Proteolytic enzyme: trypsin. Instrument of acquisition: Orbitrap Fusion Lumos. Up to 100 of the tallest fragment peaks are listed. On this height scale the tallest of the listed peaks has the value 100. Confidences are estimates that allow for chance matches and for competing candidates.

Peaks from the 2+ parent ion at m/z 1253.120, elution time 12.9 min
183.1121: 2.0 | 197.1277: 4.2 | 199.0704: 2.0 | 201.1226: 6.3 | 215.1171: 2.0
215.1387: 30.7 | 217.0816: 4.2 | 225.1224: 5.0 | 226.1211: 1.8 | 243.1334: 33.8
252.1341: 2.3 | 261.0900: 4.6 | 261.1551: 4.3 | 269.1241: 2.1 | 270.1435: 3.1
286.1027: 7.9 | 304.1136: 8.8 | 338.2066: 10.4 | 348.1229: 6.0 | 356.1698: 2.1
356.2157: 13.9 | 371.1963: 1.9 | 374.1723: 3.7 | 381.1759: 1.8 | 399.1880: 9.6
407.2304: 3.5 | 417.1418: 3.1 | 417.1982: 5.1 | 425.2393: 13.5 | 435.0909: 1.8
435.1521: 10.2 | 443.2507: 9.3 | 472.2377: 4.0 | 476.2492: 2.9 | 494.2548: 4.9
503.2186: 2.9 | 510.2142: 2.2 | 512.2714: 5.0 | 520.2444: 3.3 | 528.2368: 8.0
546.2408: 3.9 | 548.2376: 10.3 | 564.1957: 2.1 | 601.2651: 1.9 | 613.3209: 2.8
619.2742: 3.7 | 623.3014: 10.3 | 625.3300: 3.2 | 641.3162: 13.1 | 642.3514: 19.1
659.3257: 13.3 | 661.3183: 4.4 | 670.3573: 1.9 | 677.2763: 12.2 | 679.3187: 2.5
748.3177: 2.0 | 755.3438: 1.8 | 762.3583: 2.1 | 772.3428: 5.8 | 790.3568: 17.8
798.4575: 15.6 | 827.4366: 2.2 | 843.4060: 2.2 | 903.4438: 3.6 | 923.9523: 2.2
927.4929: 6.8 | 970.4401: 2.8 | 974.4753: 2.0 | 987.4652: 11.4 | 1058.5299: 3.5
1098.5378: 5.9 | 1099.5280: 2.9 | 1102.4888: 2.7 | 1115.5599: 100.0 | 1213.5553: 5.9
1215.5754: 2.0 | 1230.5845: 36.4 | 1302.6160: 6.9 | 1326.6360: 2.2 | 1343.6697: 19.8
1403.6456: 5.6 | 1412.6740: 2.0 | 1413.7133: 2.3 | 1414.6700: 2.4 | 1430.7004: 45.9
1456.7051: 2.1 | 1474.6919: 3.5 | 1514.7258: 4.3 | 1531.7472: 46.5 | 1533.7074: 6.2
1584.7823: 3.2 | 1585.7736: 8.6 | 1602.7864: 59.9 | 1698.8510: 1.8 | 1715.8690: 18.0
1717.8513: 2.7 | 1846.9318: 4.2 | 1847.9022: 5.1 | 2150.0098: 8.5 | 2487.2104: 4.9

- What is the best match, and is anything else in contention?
  - EIISSEMLATSIDGMERPGNLNK	very high, 99%

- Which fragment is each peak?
  internal IS-H2O (183.1121); internal SE-H2O (199.0704); internal IS (201.1226); a2 (215.1387); internal SE (217.0816); b2-H2O (225.1224); b2 (243.1334); internal EM (261.0900); y2 (261.1551); internal PGN (269.1241); internal SSE-H2O (286.1027); internal SSE (304.1136); b3-H2O (338.2066); internal SEM (348.1229); b3 (356.2157); internal EML (374.1723); internal ISSE (417.1982); b4-H2O (425.2393); internal SSEM (435.1521); b4 (443.2507); b5-H2O (512.2714); y6-NH3 (625.3300); b6-H2O (641.3162); y6 (642.3514); b6 (659.3257); b7-H2O (772.3428); b7 (790.3568); y7 (798.4575); b8 (903.4438); y17++ (923.9523); y8 (927.4929); b9 (974.4753); y9 (1058.5299); y10-NH3 (1098.5378); y10 (1115.5599); y11-NH3 (1213.5553); y11 (1230.5845); y12-NH3 (1326.6360); y12 (1343.6697); y13-H2O (1412.6740); y13 (1430.7004); y14-NH3 (1514.7258); y14 (1531.7472); y15-H2O (1584.7823); y15-NH3 (1585.7736); y15 (1602.7864); y16-NH3 (1698.8510); y16 (1715.8690); y17 (1846.9318); y20 (2150.0098)

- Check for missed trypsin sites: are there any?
  No, none.

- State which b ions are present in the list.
  b2, b3, b4, b6, b7, b8 and b9.